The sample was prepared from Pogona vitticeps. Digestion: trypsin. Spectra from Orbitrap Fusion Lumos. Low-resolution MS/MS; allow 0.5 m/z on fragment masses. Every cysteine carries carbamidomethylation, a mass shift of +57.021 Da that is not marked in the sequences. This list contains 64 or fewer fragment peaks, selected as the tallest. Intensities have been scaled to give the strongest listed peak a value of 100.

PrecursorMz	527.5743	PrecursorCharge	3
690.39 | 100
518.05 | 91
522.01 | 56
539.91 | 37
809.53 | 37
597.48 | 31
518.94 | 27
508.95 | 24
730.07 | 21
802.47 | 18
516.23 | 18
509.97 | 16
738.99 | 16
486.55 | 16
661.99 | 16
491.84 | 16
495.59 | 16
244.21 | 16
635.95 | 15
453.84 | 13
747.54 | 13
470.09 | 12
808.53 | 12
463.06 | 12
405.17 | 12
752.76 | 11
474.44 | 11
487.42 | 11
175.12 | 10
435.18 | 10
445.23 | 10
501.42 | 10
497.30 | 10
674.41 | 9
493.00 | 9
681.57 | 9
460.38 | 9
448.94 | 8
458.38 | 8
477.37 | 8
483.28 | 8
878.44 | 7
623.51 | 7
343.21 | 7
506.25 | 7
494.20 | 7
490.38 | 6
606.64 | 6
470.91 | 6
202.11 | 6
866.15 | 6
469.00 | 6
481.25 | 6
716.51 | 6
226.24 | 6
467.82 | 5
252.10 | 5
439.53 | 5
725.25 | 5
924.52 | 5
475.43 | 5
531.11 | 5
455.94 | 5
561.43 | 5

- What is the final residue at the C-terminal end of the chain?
  It is arginine (R).

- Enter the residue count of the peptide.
  A total of 14 residues.

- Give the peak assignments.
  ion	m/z
y1	175.12
y3	435.18
y9 2+	539.91
y10 2+	597.48
y11 2+	661.99
y12 2+	690.39
y13 2+	747.54
b2	202.11
precursor-H2O 3+	522.01

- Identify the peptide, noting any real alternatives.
  SNGEDTRSGNKMER
How sure: 0.99